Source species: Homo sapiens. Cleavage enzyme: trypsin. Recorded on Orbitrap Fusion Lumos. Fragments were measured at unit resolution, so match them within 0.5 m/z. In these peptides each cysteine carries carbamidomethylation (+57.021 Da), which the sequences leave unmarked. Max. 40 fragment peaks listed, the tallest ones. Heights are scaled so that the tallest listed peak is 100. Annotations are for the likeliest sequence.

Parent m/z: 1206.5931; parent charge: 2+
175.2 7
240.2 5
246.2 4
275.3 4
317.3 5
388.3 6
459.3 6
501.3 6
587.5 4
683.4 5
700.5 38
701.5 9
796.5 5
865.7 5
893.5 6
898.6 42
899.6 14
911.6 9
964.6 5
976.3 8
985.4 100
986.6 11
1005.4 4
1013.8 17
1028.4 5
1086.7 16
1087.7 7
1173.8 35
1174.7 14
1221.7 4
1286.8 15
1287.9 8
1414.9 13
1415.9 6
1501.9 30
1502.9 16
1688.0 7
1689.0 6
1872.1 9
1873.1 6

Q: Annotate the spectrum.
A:
- 175.2: y1 +R
- 246.2: y2 +A
- 317.3: y3 +A
- 388.3: y4 +A
- 459.3: y5 +A
- 700.5: y8 +PGS
- 898.6: y10 +PT
- 1086.7: y12 +TS
- 1173.8: y13 +S
- 587.5: y13 2+
- 1286.8: y14 +L
- 1414.9: y15 +Q
- 1501.9: y16 +S
- 1688.0: y17 +W
- 1872.1: y19 +PS
- 985.4: y20 2+ +P
- 1013.8: y21 2+ +G
- 911.6: b9
- 683.4: y8-NH3
- 976.3: y20-H2O 2+
- 240.2: b3-H2O
- 893.5: b9-H2O
- 1221.7: b12-H2O
- 701.5: y8 isotope
- 899.6: y10 isotope
- 1087.7: y12 isotope
- 1174.7: y13 isotope
- 1287.9: y14 isotope
- 1415.9: y15 isotope
- 1502.9: y16 isotope
- 1689.0: y17 isotope
- 1873.1: y19 isotope

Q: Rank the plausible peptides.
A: GSLEGPPSWSQLSTSPTPGSAAAAR
Match probability: 0.99
Lower-ranked matches: n/a

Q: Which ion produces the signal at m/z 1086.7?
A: That peak, m/z 1086.7, is y12: the last 12 residues (TSPTPGSAAAAR), charge 1+.